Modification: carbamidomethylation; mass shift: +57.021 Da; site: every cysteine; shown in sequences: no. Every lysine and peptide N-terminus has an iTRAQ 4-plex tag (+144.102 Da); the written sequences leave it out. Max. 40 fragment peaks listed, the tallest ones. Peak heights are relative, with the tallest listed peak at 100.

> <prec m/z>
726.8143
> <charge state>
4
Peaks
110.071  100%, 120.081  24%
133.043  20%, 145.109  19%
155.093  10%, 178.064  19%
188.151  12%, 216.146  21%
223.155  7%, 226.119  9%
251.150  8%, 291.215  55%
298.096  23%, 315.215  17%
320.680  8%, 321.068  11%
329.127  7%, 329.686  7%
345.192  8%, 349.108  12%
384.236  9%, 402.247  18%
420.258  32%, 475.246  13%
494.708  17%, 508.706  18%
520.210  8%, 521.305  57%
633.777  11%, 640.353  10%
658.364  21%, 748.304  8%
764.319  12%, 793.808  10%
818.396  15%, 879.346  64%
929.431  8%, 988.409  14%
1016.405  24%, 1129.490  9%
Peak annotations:
110.071: H immonium
120.081: F immonium
133.043: C(cam) immonium
145.109: whole tag
188.151: a1
216.146: b1
223.155: HI-CO internal
226.119: PAG internal
251.150: HI internal
291.215: y1
298.096: HC internal
315.215: b2
320.680: y4-H2O 2+
321.068: CC internal
329.127: CPA internal
329.686: y4 2+
402.247: y2-H2O
420.258: y2
475.246: b3
508.706: b7 2+
521.305: y3
633.777: b9 2+
640.353: y4-H2O
658.364: y4
764.319: b5
793.808: b11 2+
818.396: y5
879.346: b6
929.431: y6-NH3
988.409: a7
1016.405: b7
1129.490: b8
Interpretation: AVCCEDHIHCCPAGFQCHTEK
How sure: confident
Other possibilities: none in contention
Molecular formula: C113[13C]6H182N36[15N]2O37S5
Theoretical neutral mass: 2903.2274 Da
Mass error: +0.3 ppm
Cleavages seen: 14 of 20
Source protein: Progranulin (Grn, P28798)
Location: 310-330
Organism: Mus musculus
Neutral mass: 2903.228 Da
Residues whose order the peaks leave open: C4-E5, P12-Q16

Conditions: Sample source (organism): Mus musculus. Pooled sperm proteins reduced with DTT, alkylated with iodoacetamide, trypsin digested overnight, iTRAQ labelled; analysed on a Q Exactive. Sample conditions: material: sperm; itraq mix: Cmtm4 knockout and wild type. The protein sample was treated with trypsin for digestion. Recorded on Q Exactive.